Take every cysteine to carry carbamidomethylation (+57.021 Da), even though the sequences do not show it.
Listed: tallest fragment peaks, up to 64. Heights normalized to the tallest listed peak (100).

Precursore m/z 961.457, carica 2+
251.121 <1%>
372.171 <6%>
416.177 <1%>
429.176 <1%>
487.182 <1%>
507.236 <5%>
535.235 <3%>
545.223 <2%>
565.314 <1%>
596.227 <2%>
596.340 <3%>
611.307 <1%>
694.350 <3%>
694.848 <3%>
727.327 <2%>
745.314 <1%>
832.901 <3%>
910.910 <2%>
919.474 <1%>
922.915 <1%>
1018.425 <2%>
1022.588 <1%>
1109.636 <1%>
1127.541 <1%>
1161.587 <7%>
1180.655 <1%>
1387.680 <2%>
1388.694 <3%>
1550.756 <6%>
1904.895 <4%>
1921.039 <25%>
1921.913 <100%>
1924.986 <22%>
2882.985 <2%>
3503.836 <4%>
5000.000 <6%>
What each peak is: precursor 1921.913, y9 1161.587, y12 1550.756, b3 372.171, a4 507.236, y11 isotope 1388.694, y13(2+) 832.901, y11(2+) isotope 694.848, y11(2+) 694.350, b4 535.235, y11 1387.680
Potential peptides: {"AWNYPEPENKEEFIR": "highly likely"}
Chemical formula: C88H124N22O27
Theoretical neutral mass: 1920.9006 Da
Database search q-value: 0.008
Protein match: Malic enzyme (EDS130_LOCUS8638, A0A813XLK7)
Protein positions: 565-579
Measured neutral mass: 1920.899 Da
Order not shown by the fragments: A1-W2, P5-E6, P7-R15

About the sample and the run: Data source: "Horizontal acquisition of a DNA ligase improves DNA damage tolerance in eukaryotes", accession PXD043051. Sample species: Adineta vaga. Sample details: material: whole animal soluble protein extract. Protein cleavage by trypsin. Note that the instrument was timsTOF Pro.